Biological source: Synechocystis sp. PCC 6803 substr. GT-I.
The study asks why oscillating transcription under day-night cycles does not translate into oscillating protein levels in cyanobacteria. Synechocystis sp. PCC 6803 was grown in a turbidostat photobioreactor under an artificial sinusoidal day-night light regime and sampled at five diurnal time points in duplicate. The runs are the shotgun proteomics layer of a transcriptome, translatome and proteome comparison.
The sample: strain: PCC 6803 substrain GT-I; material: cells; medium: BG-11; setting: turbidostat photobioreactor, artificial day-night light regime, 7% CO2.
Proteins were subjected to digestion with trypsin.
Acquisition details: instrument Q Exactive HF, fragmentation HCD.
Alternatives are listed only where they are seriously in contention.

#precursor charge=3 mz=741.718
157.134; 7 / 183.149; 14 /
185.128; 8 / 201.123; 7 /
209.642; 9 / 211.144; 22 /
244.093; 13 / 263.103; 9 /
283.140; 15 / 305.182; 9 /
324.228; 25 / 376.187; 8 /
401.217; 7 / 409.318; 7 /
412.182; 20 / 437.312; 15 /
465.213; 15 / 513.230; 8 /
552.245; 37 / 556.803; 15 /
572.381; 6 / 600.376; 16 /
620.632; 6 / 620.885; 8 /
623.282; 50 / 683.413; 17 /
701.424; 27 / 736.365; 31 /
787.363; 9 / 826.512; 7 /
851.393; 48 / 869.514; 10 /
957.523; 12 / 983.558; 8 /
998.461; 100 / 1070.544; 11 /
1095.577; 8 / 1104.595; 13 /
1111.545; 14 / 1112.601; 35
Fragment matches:
- y3 +SAK, 305.182
- y4 +C[Carbamidomethyl], 465.213
- y5 +S, 552.245
- y6 +A, 623.282
- y7 +I, 736.365
- y8 +D, 851.393
- y9 +F, 998.461
- y10 +I, 1111.545
- b2 +PL, 211.144
- b3 +L, 324.228
- b4 +I, 437.312
- b5 +Y, 600.376
- b6 +T, 701.424
- b8 +PA, 869.514
- b9 +N, 983.558
- b10 +E, 1112.601
- y2-17, 201.123
- b6-18, 683.413
- b10-17, 1095.577
- a2, 183.149
- a4, 409.318
- a5, 572.381
- internal IA-28, 157.134
- internal IA, 185.128
- internal NE, 244.093
- internal FD, 263.103
- internal PAN, 283.140
- internal IFD, 376.187
- internal PANE, 412.182
Possible identities:
1. PLLIYTPANEIFDIASC[Carbamidomethyl]SAK - 99%
Mods: carbamidomethylation on C17 | Bonds covered: 15 of 19 | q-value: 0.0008 | From protein: Sll1785 protein (sll1785, P73600) | Taxon: Synechocystis sp. | Observed mass: 2222.132 Da | Termini: one end was not made by the enzyme | Order not fixed by the main ion series: P1-L2, P7-A8, S18-K20